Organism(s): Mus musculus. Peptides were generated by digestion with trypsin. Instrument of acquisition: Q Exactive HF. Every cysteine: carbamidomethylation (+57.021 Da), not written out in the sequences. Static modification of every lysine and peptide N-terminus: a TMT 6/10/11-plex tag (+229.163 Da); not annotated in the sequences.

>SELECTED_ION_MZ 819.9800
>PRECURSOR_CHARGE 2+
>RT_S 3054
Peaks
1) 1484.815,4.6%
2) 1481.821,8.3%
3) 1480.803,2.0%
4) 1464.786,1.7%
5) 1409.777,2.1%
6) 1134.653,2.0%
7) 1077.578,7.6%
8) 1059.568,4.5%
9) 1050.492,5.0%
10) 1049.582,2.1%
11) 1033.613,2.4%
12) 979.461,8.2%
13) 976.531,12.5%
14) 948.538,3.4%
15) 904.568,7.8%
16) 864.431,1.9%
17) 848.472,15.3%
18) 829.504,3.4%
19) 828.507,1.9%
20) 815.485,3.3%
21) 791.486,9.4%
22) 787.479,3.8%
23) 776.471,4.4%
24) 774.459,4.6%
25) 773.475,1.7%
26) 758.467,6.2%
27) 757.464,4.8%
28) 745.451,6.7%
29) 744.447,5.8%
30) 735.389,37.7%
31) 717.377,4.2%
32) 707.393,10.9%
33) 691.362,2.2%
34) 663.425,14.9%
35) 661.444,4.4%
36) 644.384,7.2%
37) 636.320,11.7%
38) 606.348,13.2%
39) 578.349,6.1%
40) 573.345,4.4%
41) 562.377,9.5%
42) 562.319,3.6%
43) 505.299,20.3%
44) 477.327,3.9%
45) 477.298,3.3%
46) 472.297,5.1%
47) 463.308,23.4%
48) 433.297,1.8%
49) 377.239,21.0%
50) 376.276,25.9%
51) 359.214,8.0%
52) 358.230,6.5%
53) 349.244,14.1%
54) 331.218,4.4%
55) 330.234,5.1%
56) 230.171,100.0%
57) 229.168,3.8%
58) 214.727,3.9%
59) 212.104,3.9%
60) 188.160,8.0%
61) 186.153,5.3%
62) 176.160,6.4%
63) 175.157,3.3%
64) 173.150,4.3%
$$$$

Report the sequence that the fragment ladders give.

Taking the precursor at m/z 819.9800 with its charge of 2+, we get a neutral mass of 1637.945 Da.

Here is the y series, read from the C-terminus and starting from water plus a proton (19.018):
y1 376.276: +357.258 = K(+229.16)
y2 463.308: +87.032 = S
y3 562.377: +99.069 = V
y4 663.425: +101.048 = T
y5 791.486: +128.061 = Q
y6 904.568: +113.082 = L/I
y7 1033.613: +129.045 = E
y8 1134.653: +101.040 = T
Remaining mass between the last y ion and MH+: 504.30 = possibly F + Q, after taking off the terminal +229.16

b ions read from the N-terminal end; the starting point is a proton (1.007):
b1 377.239: +376.232 = F with the terminal +229.16
b2 505.299: +128.060 = Q
b3 606.348: +101.049 = T
b4 735.389: +129.041 = E
b5 848.472: +113.083 = L/I
b6 976.531: +128.059 = Q
b7 1077.578: +101.047 = T
Last b -> MH+ - H2O (whole peptide): 543.36 = a gap, not read here

Match: FQTEIQTVSK, calculated mass 1637.939 Da. The mass differences alone cannot distinguish L from I.

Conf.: firm, 99%
Fragment assignments: 230.171 = intact tag, 735.389 = b4, 376.276 = y1, 463.308 = y2, 377.239 = b1, 505.299 = b2, 848.472 = b5, 663.425 = y4, 349.244 = a1, 606.348 = b3, 976.531 = b6, 707.393 = a4, 562.377 = y3, 791.486 = y5, 904.568 = y6, 1077.578 = b7, 578.349 = a3, 774.459 = y5-NH3, 1059.568 = b7-H2O, 717.377 = b4-H2O, 948.538 = a6, 477.298 = a2, 1033.613 = y7, 1049.582 = a7, 1134.653 = y8, 773.475 = y5-H2O
Probable second peptide in the scan: QYDIDDAITK (2+, m/z 820.45): 477.327 = y2, 636.320 = b3, 661.444 = y4, 776.471 = y5, 864.431 = b5, 979.461 = b6, 1050.492 = b7